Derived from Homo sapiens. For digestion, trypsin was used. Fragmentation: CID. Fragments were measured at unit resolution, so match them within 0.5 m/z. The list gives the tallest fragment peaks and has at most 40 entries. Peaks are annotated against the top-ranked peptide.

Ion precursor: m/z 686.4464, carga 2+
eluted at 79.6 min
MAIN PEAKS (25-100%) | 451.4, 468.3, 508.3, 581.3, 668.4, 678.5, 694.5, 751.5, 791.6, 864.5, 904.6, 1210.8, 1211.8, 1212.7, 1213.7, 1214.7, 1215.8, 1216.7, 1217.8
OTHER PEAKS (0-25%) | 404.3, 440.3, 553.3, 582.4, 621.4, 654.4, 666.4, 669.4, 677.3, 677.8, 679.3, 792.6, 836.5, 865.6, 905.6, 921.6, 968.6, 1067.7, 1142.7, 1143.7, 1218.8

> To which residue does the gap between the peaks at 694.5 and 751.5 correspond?
The gap comes to 57.0. The residue that fits is glycine (G), residue mass 57.0.

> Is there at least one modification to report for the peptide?
Yes. Modification list: a TMTpro tag on the N-terminus and a TMTpro tag on K7.

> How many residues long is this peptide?
A total of 7 residues.

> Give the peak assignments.
a1	440.3
y1	451.4
b1	468.3
y2	508.3
a2	553.3
b2	581.3
b2 iso1	582.4
y3	621.4
a3	666.4
precursor-H2O 2+	677.3
y4	678.5
y4 iso1	679.3
b3	694.5
b4	751.5
y5	791.6
y5 iso1	792.6
a5	836.5
b5	864.5
b5 iso1	865.6
y6	904.6
y6 iso1	905.6
b6	921.6

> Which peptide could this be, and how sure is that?
(tmtpro)-YIIGIGK(tmtpro)
Estimated probability: 99%

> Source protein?
Integrin alpha-L (ITGAL, P20701), residues 282 to 288.

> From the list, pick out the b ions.
b1, b2, b3, b4, b5 and b6.